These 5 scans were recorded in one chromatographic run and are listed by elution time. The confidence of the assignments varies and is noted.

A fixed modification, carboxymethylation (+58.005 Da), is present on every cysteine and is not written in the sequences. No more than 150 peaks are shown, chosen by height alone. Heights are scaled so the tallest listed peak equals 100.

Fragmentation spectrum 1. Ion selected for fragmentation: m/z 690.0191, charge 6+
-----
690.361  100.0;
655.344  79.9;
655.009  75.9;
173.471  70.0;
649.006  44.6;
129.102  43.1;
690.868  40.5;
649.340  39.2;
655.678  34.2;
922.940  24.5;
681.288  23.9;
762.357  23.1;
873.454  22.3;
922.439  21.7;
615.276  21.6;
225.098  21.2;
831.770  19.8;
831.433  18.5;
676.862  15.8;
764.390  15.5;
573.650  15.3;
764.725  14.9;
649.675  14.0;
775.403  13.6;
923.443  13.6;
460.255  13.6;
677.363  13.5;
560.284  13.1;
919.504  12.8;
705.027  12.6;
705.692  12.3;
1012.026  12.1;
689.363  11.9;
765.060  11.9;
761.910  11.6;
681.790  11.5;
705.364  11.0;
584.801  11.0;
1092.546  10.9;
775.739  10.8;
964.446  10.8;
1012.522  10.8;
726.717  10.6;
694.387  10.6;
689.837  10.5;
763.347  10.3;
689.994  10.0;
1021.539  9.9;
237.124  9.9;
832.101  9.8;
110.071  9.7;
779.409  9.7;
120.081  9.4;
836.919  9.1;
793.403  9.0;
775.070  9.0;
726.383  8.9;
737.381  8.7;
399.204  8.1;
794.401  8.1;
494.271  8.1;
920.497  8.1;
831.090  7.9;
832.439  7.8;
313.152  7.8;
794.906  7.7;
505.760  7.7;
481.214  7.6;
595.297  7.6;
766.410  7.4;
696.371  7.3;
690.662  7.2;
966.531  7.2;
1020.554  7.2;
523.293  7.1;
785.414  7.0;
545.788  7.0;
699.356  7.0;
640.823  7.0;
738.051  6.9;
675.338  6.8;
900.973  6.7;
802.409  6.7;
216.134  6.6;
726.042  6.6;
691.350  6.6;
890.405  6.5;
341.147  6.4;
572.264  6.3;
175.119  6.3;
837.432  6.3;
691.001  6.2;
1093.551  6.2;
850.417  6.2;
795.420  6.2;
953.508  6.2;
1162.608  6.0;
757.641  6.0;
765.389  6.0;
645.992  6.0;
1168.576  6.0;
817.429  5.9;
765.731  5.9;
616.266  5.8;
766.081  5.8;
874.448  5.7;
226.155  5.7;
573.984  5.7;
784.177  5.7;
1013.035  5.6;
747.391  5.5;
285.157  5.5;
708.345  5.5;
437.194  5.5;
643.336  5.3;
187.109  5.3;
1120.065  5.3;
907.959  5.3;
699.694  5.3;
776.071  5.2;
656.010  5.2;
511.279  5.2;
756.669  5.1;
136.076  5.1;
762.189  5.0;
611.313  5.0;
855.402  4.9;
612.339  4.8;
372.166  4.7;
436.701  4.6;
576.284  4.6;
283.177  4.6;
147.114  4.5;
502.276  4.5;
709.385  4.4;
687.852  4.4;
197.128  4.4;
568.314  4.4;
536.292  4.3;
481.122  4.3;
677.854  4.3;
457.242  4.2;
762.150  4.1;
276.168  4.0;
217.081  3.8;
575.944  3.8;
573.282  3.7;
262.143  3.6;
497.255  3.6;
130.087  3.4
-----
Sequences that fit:
* KDVNDTGSFKPPEVASKPSGAPIIGPKPTSQNQFSEHDK, probability 90%
Backbone bonds with an ion: 20 of 38 | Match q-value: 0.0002 | Species: Homo sapiens | Residues whose order the peaks leave open: K1-N4, T6-F9, P12-E13, V14-A15, P18-G20, G25-N32, S35-E36
Ion assignments: immonium H = 110.071; immonium F = 120.081; y1-H2O = 129.102; y1-NH3 = 130.087; y1 = 147.114; a2 = 216.134; y2 = 262.143; int. GPK = 283.177; int. PSGA = 313.152; y3 = 399.204; y7-H2O 2+ = 436.701; y7-NH3 2+ = 437.194; b4 = 457.242; int. PSGAPI = 523.293; b5 = 572.264; b11 2+ = 595.297; int. PEVASK = 612.339; y5 = 615.276; b13-H2O 2+ = 699.356; b21 3+ = 705.027; b21 3+ iso1 = 705.364; b21 3+ iso2 = 705.692; b13 2+ = 708.345; b22 3+ = 737.381; y6 = 762.357; b23 3+ = 775.070; b23 3+ iso1 = 775.403; b23 3+ iso2 = 775.739; b23 3+ iso3 = 776.071; b15 2+ = 793.403; b16 2+ = 836.919; y15 2+ = 850.417; y7 = 890.405; b17 2+ = 900.973; b9 = 964.446; y18 2+ = 1012.026; y18 2+ iso1 = 1012.522; b20 2+ = 1021.539; b10 = 1092.546; b10 iso1 = 1093.551

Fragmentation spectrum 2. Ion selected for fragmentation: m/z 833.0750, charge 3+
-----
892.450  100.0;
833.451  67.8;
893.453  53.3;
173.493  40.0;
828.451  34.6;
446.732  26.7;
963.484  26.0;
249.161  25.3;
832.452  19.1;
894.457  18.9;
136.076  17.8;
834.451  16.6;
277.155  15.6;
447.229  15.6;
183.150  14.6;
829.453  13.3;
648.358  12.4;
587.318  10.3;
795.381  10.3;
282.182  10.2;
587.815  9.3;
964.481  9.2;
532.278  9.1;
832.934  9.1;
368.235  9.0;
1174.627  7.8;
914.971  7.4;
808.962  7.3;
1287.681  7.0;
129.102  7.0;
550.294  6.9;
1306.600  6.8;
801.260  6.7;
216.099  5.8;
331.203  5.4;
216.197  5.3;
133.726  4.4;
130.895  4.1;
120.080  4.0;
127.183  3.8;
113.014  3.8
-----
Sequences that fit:
* YLSSVSSQETQGGPLAPM[+15.9949]TGTIEK, probability 90%
Backbone bonds with an ion: 8 of 23 | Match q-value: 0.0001 | Species: Homo sapiens | Residues whose order the peaks leave open: Y1-L2, S3-V5, S6-Q11, P14-L15, T19-K24
Ion assignments: y1-H2O = 129.102; immonium Y = 136.076; int. SQ = 216.099; a2 = 249.161; b2 = 277.155; int. PLA = 282.182; y8 2+ = 446.732; b5-H2O = 532.278; b5 = 550.294; y11 2+ = 587.318; y11 2+ iso1 = 587.815; y6 = 648.358; y7 = 795.381; y8-CH4SO = 828.451; y8-CH4SO iso1 = 829.453; y8 = 892.450; y8 iso1 = 893.453; y8 iso2 = 894.457; y9 = 963.484; y9 iso1 = 964.481; y13 = 1287.681; b13-H2O = 1306.600

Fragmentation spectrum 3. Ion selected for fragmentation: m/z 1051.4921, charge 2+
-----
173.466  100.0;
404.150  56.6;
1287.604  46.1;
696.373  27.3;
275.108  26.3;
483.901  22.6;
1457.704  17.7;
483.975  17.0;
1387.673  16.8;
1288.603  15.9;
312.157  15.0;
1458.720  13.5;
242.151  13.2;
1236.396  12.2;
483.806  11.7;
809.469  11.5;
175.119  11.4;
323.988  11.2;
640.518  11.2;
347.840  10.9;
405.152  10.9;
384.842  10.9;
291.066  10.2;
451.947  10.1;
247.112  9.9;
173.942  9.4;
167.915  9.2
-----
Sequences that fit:
* ICEIQAVDCTTISSFTVR, probability 90%
Backbone bonds with an ion: 6 of 17 | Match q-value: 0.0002 | Species: Homo sapiens | Residues whose order the peaks leave open: I1-C2, I4-Q5, A6-V7, D8-I12, S13-V17
Ion assignments: y1 = 175.119; a2 = 247.112; b2 = 275.108; b3 = 404.150; b3 iso1 = 405.152; y6 = 696.373; y11 = 1287.604; y11 iso1 = 1288.603; y13 = 1457.704; y13 iso1 = 1458.720

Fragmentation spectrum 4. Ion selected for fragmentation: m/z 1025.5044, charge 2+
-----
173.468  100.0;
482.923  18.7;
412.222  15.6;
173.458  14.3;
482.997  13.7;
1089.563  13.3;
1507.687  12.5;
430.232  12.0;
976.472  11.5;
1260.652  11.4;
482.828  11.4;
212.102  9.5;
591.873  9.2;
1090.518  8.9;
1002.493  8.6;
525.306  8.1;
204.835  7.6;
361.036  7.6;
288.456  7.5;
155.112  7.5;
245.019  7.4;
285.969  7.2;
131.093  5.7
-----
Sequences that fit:
* SIQTICSGLLTDVEDQAAK, probability 60%
Ion assignments: b4-H2O = 412.222; b4 = 430.232; b5-H2O = 525.306; y9 = 976.472; y10 = 1089.563; y14 = 1507.687

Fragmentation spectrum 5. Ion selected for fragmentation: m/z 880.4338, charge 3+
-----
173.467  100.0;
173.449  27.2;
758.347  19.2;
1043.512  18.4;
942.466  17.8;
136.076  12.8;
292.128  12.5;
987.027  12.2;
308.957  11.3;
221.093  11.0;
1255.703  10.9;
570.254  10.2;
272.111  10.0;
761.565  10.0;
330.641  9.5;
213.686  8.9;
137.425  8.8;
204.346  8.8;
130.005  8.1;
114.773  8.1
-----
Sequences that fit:
* YGAFEVTEDTEKLITAIYADYAR, probability 60%
Ion assignments: immonium Y = 136.076; b2 = 221.093; b3 = 292.128; y6 = 758.347; y8 = 942.466; y9 = 1043.512

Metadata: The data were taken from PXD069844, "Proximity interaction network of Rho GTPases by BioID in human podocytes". The sample was sourced from Homo sapiens. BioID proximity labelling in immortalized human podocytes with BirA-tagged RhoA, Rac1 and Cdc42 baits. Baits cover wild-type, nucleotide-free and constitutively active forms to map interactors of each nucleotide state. Sample details: material: immortalized podocytes, streptavidin pulldown; treatment: BioID bait Cdc42; genotype: wild type. The protease here was trypsin. Source instrument: Orbitrap Fusion.